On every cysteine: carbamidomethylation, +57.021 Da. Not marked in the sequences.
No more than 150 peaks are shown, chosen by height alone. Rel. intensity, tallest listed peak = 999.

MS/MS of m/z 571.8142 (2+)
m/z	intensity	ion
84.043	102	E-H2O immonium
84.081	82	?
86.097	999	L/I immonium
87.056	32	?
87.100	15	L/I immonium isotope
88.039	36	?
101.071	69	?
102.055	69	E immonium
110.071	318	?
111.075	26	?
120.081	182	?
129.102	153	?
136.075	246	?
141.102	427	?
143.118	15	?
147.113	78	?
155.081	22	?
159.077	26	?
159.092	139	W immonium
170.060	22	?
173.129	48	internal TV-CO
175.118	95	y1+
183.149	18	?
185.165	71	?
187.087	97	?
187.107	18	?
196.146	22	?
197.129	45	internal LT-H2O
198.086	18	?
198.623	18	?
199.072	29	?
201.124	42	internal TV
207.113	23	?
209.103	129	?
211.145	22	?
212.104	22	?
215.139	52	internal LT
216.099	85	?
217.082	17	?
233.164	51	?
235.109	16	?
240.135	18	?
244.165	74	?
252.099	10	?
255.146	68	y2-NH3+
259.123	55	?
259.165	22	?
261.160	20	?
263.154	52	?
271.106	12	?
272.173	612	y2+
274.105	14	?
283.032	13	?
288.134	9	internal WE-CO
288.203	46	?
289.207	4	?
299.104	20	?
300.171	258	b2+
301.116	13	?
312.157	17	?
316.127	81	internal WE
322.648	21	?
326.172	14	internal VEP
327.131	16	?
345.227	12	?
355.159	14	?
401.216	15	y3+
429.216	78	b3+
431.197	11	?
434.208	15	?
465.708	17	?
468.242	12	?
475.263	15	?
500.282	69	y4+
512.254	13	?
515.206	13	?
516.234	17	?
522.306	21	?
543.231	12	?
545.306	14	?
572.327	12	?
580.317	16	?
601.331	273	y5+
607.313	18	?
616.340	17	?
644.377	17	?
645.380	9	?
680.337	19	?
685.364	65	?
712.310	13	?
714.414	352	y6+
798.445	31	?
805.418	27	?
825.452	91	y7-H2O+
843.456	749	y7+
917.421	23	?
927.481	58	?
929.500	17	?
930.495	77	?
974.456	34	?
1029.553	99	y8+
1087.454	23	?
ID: IWELTVEPR - 99%
Precursor error: +0.6 ppm
Explained intensity: 56%
Backbone bonds with an ion: 8 of 8
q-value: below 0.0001
Protein's organism: Sordaria macrospora
Neutral mass: 1141.614 Da
Stretches of unproven order: none

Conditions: The sample was taken from Sordaria macrospora. Conditions of this sample: strain: R19027 (wild type); genotype: wild type; genome: PRJNA391581; material: mycelium; time: 7 days; medium: BMM liquid medium; method: trypsin digestion, pH 8. Digested with trypsin.